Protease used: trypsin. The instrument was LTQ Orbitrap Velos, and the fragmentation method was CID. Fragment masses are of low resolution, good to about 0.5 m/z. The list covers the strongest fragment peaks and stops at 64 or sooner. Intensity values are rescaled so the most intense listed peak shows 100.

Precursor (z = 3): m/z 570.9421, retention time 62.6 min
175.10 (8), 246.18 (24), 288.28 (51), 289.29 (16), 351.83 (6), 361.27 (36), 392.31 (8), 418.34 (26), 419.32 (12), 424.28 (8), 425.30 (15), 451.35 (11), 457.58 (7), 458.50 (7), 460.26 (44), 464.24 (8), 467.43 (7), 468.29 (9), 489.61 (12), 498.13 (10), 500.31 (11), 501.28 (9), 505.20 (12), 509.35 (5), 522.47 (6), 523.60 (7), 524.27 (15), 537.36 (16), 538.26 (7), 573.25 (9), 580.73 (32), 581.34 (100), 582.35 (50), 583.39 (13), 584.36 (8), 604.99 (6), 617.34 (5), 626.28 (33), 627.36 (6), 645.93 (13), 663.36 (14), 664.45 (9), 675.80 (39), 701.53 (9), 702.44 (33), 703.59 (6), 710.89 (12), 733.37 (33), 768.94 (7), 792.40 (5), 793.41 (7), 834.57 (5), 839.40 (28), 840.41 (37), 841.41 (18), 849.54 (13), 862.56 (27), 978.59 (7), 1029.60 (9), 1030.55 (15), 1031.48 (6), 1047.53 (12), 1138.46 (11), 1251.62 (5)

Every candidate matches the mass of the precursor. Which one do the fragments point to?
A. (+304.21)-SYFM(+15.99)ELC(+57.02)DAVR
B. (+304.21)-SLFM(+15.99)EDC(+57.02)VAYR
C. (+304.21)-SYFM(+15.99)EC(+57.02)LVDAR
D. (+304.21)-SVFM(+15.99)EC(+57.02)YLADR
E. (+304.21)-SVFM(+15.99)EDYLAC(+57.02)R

The answer is C, (+304.21)-SYFM(+15.99)EC(+57.02)LVDAR.

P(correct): 99%
Identified fragments: 460.26 y4, 675.80 b8²⁺, 361.27 y3, 733.37 y6 or b9²⁺, 702.44 b3, 626.28 b7²⁺, 862.56 y7, 246.18 y2, 537.36 b2-H2O, 425.30 b4²⁺, 849.54 b4, 505.20 y8²⁺, 1138.46 b6, 573.25 y5, 392.31 b1, 175.10 y1, 768.94 b10²⁺, 978.59 b5, 538.26 b2-H2O iso1, 703.59 b3 iso1, 351.83 b3²⁺, 1251.62 b7, 617.34 b7-H2O²⁺